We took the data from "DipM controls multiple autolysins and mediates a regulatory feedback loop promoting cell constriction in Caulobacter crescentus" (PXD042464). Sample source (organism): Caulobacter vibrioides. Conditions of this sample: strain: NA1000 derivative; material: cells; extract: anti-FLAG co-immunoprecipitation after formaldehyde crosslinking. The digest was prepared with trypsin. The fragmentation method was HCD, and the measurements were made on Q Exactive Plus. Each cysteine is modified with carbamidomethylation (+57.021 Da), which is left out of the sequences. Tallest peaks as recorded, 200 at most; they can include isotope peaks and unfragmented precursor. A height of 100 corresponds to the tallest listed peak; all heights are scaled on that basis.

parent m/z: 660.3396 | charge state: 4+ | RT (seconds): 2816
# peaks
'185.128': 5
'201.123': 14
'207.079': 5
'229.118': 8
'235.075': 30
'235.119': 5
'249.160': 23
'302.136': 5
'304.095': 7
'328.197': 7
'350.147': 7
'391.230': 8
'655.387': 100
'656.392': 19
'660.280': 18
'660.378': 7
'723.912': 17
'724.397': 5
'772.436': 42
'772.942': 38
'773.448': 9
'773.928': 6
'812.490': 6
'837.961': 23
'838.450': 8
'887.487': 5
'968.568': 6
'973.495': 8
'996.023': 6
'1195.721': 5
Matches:
  M(ox)SSVDIDTVMPHDLINAKPAAAAVR 0.90
Molecular formula: C112H188N32O37S2
Calculated monoisotopic mass: 2637.3255 Da
Error: +1.5 ppm
Explained intensity: 77%
Bonds covered: 7 of 24
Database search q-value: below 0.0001
Protein: DNA-directed RNA polymerase subunit beta (rpoB, B8GZW7)
Position in protein: 487-511
Organism: Caulobacter vibrioides
Marked peaks:
* 655.387 = y7
* 328.197 = y7(2+)
* 968.568 = y10
* 723.912 = y14(2+)
* 772.436 = y15(2+)
* 837.961 = y16(2+)
* 887.487 = y17(2+)
* 235.075 = b2
* 304.095 = b3-H2O
* 207.079 = a2
* 201.123 = int. TV
* 229.118 = int. DI
* 235.119 = int. PH
* 302.136 = int. SVD
* 350.147 = int. PHD
* 656.392 = y7 iso1
* 772.942 = y15(2+) iso1
* 773.448 = y15(2+) iso2